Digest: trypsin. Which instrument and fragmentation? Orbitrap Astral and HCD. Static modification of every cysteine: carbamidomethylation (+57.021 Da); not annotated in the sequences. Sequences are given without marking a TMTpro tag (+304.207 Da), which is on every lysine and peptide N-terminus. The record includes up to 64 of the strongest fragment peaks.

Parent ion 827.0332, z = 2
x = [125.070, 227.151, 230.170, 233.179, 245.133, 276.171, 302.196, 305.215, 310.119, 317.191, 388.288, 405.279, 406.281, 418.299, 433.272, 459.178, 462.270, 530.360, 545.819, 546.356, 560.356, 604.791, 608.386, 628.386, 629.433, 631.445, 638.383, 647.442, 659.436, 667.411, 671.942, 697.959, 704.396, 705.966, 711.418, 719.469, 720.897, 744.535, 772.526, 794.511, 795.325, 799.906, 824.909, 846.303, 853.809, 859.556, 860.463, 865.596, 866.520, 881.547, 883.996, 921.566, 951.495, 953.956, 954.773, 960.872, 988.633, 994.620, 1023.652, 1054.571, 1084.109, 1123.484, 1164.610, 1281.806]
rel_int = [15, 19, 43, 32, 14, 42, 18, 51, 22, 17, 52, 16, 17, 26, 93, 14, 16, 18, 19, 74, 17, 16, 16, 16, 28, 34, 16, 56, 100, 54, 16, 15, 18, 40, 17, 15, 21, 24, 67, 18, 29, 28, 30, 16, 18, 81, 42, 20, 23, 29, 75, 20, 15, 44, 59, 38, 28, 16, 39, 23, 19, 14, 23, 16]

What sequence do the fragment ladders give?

Precursor m/z 827.0332 at 2+ works out to 1652.052 Da neutral mass.

y series (read from the C-terminus; start 19.018, water plus a proton):
y(n) 647.442: +628.424 = a gap that this step does not resolve
y(n) 794.511: +147.069 = F
y(n) 881.547: +87.036 = S
y(n) 994.620: +113.073 = L/I
Last y -> MH+ (whole peptide): 658.44 = a gap that this step does not resolve

b ladder, read from the N-terminal end, beginning with a proton (1.007):
b1 433.272: +432.265 = Q with the terminal +304.21
b2 546.356: +113.084 = L/I
b3 659.436: +113.080 = L/I
b4 772.526: +113.090 = L/I
b5 859.556: +87.030 = S

Reading, N- to C-terminus: QLLLSF{628.424} (unresolved stretches are given as masses). Mass does not tell L from I, so L stands for either.

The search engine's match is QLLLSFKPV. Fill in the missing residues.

628.424: K[+304.2071]PV, 628.423 by calculation
The peptide's calculated mass is 1652.052 Da.

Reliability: 95%
Runners-up: QLLLSFPKV 5%
Assigned peaks, assuming the first: {"305.215": "whole tag", "405.279": "a1", "433.272": "b1", "546.356": "b2", "629.433": "y3-H2O", "631.445": "a3", "647.442": "y3", "659.436": "b3", "667.411": "SFK internal", "744.535": "a4", "772.526": "b4", "794.511": "y4", "859.556": "b5", "881.547": "y5", "994.620": "y6"}